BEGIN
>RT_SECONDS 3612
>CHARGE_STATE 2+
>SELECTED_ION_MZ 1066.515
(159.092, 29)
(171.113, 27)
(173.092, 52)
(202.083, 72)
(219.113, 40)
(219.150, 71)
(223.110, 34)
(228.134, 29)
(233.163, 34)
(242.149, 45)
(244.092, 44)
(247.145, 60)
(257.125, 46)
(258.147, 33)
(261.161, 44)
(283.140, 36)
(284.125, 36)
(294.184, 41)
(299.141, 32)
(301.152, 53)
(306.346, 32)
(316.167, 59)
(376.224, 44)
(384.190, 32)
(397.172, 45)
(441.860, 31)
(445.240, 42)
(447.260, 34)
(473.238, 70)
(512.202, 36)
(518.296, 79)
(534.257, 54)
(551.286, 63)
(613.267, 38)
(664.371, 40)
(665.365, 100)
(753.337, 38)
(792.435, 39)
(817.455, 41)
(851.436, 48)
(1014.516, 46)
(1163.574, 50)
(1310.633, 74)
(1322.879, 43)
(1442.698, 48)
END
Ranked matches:
1. ATSNVFAMFDQQQIQEFK | 0.90
Modified residues: none | Elemental formula: C95H142N24O30S | Bonds covered: 8 of 17 | Observed mass: 2131.015 Da
Ions assigned: y2 at 294.184 | y4 at 551.286 | y5 at 664.371 | y6 at 792.435 | y9 at 1163.574 | y10 at 1310.633 | b2 at 173.092 | b5 at 473.238 | y4-NH3 at 534.257 | a5 at 445.240 | SNV-H2O internal at 283.140 | SNV internal at 301.152

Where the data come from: Conditions of this sample: organism: Pseudodiploria clivosa; material: coral nubbin (tissue with skeleton). Protein digestion was performed with trypsin. Measured on Orbitrap Fusion Lumos.